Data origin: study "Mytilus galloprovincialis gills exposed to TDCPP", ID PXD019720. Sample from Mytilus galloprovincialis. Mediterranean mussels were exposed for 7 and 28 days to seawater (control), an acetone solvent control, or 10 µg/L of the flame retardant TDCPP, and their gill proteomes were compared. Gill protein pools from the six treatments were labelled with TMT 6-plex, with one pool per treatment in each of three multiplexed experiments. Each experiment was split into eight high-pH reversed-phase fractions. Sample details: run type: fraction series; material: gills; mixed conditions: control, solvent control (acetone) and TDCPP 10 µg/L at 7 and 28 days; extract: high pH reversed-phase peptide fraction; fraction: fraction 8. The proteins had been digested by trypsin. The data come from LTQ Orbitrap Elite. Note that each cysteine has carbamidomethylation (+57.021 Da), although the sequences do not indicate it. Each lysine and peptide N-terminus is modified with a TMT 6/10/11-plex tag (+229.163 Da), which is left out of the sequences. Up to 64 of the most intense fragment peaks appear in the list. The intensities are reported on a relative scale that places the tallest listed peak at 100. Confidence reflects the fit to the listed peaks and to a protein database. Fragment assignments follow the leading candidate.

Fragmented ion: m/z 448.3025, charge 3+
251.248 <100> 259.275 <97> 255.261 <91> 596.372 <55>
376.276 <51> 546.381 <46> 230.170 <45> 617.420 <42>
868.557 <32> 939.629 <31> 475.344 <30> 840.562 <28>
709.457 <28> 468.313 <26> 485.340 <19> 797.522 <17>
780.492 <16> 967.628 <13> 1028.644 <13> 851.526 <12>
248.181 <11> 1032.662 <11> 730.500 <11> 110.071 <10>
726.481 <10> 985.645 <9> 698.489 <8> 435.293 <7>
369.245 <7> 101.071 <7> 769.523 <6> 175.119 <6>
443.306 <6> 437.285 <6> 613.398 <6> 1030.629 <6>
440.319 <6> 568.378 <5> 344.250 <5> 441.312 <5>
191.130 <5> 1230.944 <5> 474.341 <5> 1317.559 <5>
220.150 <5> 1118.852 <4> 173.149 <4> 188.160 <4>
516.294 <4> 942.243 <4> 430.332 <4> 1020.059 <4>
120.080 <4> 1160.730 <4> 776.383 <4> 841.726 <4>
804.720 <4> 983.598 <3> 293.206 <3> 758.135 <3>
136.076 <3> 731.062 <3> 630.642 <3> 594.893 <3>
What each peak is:
- 376.276: y1 +K
- 475.344: y2 +V
- 546.381: y3 +A
- 617.420: y4 +A
- 730.500: y5 +L
- 485.340: b2 +RV
- 613.398: b3 +Q
- 726.481: b4 +L
- 797.522: b5 +A
- 868.557: b6 +A
- 967.628: b7 +V
- 468.313: b2-NH3
- 596.372: b3-NH3
- 709.457: b4-NH3
- 780.492: b5-NH3
- 851.526: b6-NH3
- 698.489: a4
- 769.523: a5
- 840.562: a6
- 939.629: a7
- 101.071: imm. Q
- 230.170: cleaved tag
Potential peptides: {"RVQLAAVK": "99%"}
Mods: only the fixed ones
Monoisotopic mass: 1341.8862 Da
Precursor error: -0.4 ppm
Share of listed intensity explained: 52%
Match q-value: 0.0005
Neutral mass: 1341.886 Da
Residues the ladder does not order: R1-V2